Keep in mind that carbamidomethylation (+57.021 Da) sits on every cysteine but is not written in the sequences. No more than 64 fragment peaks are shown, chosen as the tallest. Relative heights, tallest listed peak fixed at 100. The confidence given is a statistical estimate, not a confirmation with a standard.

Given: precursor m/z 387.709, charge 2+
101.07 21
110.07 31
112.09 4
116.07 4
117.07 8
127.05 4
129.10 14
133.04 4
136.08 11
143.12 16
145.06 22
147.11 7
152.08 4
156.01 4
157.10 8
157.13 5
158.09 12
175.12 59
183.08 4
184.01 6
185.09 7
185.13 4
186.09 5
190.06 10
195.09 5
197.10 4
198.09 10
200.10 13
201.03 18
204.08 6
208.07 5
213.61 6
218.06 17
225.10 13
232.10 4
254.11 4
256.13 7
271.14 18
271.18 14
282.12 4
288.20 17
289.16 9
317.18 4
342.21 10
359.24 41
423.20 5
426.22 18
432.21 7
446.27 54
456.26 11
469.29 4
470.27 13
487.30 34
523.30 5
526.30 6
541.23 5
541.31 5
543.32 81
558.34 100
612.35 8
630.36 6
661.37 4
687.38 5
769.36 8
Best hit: SGSPSALR (near certain, 99%)
Modified residues: none; Calculated monoisotopic mass: 773.4032 Da; Explained intensity: 40%; Cleavages seen: 7 of 7; Precursor neutral mass: 773.403 Da; Order taken from the database: none
Annotation:
101.07 21 ?
110.07 31 ?
112.09 4 immonium R-NH3
116.07 4 ?
117.07 8 a(2)
127.05 4 b(2)-H2O
129.10 14 ?
133.04 4 ?
136.08 11 ?
143.12 16 ?
145.06 22 b(2)
147.11 7 ?
152.08 4 ?
156.01 4 ?
157.10 8 ?
157.13 5 ?
158.09 12 y(1)-NH3
175.12 59 y(1)
183.08 4 ?
184.01 6 ?
185.09 7 ?
185.13 4 ?
186.09 5 ?
190.06 10 ?
195.09 5 ?
197.10 4 ?
198.09 10 ?
200.10 13 ?
201.03 18 ?
204.08 6 ?
208.07 5 ?
213.61 6 ?
218.06 17 ?
225.10 13 ?
232.10 4 b(3)
254.11 4 ?
256.13 7 ?
271.14 18 ?
271.18 14 y(2)-NH3
282.12 4 ?
288.20 17 y(2)
289.16 9 ?
317.18 4 ?
342.21 10 y(3)-NH3
359.24 41 y(3)
423.20 5 ?
426.22 18 ?
432.21 7 ?
446.27 54 y(4)
456.26 11 ?
469.29 4 ?
470.27 13 ?
487.30 34 ?
523.30 5 ?
526.30 6 y(5)-NH3
541.23 5 ?
541.31 5 ?
543.32 81 y(5)
558.34 100 ?
612.35 8 y(6)-H2O
630.36 6 y(6)
661.37 4 ?
687.38 5 y(7)
769.36 8 ?

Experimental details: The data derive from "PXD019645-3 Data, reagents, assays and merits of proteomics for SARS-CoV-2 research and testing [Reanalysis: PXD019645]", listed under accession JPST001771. Sample conditions: material: cells. Cleaved with trypsin. The instrument used was Orbitrap Fusion Lumos.